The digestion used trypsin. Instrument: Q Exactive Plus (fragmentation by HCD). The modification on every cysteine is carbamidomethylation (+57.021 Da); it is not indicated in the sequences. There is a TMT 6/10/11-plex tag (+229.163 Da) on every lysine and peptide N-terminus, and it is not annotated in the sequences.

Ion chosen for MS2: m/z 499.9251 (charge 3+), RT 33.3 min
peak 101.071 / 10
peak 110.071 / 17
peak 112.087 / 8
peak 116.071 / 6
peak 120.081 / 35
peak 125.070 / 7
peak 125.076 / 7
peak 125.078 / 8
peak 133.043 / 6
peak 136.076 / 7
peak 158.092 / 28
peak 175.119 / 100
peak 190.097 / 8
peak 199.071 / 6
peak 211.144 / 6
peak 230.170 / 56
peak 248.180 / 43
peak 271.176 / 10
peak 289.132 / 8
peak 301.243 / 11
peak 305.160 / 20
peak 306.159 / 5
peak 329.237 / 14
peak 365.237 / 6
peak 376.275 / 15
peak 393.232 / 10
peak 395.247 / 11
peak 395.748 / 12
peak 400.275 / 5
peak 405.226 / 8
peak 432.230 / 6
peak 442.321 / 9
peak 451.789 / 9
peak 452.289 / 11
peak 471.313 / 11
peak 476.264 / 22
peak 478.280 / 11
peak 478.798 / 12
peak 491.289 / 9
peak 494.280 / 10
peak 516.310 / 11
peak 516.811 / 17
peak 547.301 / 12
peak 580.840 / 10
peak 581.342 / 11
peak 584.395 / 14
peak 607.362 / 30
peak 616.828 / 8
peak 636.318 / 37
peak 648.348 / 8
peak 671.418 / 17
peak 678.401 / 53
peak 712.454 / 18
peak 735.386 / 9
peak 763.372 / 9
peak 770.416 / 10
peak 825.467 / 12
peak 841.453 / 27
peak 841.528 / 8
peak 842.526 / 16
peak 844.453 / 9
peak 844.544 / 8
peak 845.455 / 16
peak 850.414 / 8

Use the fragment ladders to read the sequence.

The uncharged mass of the precursor at m/z 499.9251 (3+) is 1496.753 Da.

From a start of water plus a proton (19.018), the y ions read from the C-terminal end:
y1 175.119: +156.101 = R
y2 306.159: +131.040 = M
y3 405.226: +99.067 = V
y4 476.264: +71.038 = A
y5 547.301: +71.037 = A
y6 648.348: +101.047 = T
y7 763.372: +115.024 = D
End of the y ladder to MH+: 734.39 = a stretch of undetermined residues

b-ion ladder, read starting at the N-terminus, from a single proton (1.007):
b? 636.318: +635.311 = a stretch of undetermined residues
b? 735.386: +99.068 = V
b? 850.414: +115.028 = D

Together the steps give <gap 635.311>VDTAAVMR, with each open stretch written as its mass.

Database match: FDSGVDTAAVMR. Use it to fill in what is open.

635.311 = (tmt)-FDSG (calculated 635.312)
Total: 1496.750 Da calculated, 1496.753 Da from the precursor.

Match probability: 0.99
Assigned peaks:
immonium R-17	112.087
immonium F	120.081
y1-17	158.092
y1	175.119
tag ion	230.170
y2-17	289.132
y2	306.159
y3	405.226
y4	476.264
y5	547.301
b4	636.318
y6	648.348
b5	735.386
y7	763.372
b6	850.414
Probable co-eluting peptide: VAALQLR (2+, m/z 500.33): b2 400.275, b3 471.313, b4 584.395, y6 671.418, b5 712.454